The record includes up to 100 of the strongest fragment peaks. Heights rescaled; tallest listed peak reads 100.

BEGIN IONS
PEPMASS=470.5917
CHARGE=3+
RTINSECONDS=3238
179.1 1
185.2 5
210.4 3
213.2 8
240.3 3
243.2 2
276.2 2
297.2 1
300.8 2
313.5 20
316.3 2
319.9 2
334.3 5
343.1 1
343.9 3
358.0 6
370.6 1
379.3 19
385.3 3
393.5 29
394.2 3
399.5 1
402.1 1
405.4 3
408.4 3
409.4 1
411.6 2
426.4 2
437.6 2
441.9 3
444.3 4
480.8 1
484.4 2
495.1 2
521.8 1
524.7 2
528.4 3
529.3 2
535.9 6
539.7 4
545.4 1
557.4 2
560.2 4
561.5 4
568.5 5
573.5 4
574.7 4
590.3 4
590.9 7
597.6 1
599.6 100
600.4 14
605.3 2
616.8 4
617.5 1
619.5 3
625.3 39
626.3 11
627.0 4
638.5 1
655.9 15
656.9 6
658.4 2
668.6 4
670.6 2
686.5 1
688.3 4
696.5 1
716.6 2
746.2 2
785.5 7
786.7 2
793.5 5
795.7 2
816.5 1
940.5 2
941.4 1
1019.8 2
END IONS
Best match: VIEKFPAPVHIC[+57.0215]
Conf.: 99%
Mods: carbamidomethylation on C12; Molecular formula: C66H104N16O16S; Theoretical neutral mass: 1408.7537 Da; Mass error: -0.3 ppm; Source protein: Serum amyloid P-component (APCS, P02743); Residues: 103-114; Taxon: Homo sapiens; Observed mass: 1408.753 Da; Cleavage: one end was not made by the enzyme; Residues the ladder does not order: E3-F5, V9-C12
Interpreted peaks: 528.4 (y4) | 625.3 (y5 +P) | 313.5 (y5++) | 793.5 (y7 +PA) | 599.6 (y10++ +EKF) | 655.9 (y11++ +I) | 213.2 (b2 +VI) | 358.0 (b6++) | 785.5 (b7 +A) | 393.5 (b7++) | 441.9 (b8++ +P) | 185.2 (a2) | 626.3 (y5 isotope) | 786.7 (b7 isotope)

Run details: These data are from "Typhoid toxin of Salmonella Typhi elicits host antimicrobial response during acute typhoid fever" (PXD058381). Origin (species): Homo sapiens. Sample conditions: material: blood plasma, immunodepleted of 14 abundant proteins. The proteins had been digested by trypsin. How were the spectra acquired? On LTQ Orbitrap Elite, using CID. The fragment scans are low resolution (about ±0.5 m/z).